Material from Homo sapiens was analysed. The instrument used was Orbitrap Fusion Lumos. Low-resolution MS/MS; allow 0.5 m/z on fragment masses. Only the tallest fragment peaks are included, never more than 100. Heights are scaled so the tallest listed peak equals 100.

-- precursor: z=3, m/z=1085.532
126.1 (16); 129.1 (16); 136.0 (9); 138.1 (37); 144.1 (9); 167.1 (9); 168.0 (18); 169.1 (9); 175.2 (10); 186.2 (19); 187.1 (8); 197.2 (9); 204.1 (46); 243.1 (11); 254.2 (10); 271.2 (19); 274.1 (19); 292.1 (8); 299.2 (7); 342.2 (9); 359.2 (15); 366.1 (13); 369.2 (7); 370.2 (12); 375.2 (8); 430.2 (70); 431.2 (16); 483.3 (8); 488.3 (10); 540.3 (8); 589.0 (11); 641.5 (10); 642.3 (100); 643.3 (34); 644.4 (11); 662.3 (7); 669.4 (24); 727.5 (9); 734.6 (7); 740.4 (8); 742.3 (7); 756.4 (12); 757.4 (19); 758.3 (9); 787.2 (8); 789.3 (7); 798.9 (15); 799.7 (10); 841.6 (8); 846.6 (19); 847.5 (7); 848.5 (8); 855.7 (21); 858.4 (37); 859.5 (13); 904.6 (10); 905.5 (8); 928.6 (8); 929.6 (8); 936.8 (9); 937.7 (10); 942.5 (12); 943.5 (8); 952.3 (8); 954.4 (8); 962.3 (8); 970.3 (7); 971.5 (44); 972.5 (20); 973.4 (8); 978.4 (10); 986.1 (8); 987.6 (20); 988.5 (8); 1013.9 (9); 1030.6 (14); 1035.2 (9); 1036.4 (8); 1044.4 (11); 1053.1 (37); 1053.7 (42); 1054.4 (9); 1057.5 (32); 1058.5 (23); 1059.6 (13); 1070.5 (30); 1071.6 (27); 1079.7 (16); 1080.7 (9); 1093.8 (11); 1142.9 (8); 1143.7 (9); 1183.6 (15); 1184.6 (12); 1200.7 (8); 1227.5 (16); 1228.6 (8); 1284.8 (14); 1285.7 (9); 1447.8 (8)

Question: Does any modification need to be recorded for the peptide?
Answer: Yes, it has phosphorylation on S13.

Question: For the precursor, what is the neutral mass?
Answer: It comes to 3253.574 Da, via (m/z − 1.00728) × 3.

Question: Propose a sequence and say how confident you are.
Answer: {"NRPTSISWDGLDS[Phospho]GKLYTLVLTDPDAPSR": "almost certain"}

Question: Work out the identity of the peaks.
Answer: 136.0 imm(Y), 175.2 y1, 243.1 a2, 271.2 b2, 342.2 y3-NH3, 359.2 y3, 430.2 y4, 431.2 y4 M+1, 642.3 y6, 643.3 y6 M+1, 669.4 b6, 740.4 y7-NH3, 756.4 b7, 757.4 y7, 758.3 y7 M+1, 798.9 b15-H3PO4^2, 855.7 b16-H3PO4^2, 858.4 y8, 859.5 y8 M+1, 904.6 b16^2, 942.5 b8, 943.5 b8 M+1, 954.4 y9-NH3, 971.5 y9, 972.5 y9 M+1, 986.1 b17^2, 987.6 b18-H3PO4^2, 1053.1 p-H3PO4^3, 1057.5 b9, 1058.5 b9 M+1, 1070.5 y10, 1079.7 p-H2O^3, 1093.8 b20-H3PO4^2, 1142.9 b20^2, 1183.6 y11, 1184.6 y11 M+1, 1200.7 b22-H3PO4^2, 1284.8 y12, 1285.7 y12 M+1, 1447.8 y13

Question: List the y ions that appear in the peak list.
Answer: y1, y3, y4, y6, y7, y8, y9, y10, y11, y12 and y13.

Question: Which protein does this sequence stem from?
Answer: Phosphatidylethanolamine-binding protein 1 (PEBP1, P30086), residues 48 to 76.

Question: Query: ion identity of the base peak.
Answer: At m/z 642.3: y6, corresponding to the last 6 residues (PDAPSR), charge 1+.

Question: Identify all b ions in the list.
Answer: b2, b6, b7, b8, b9, b16, b17 and b20.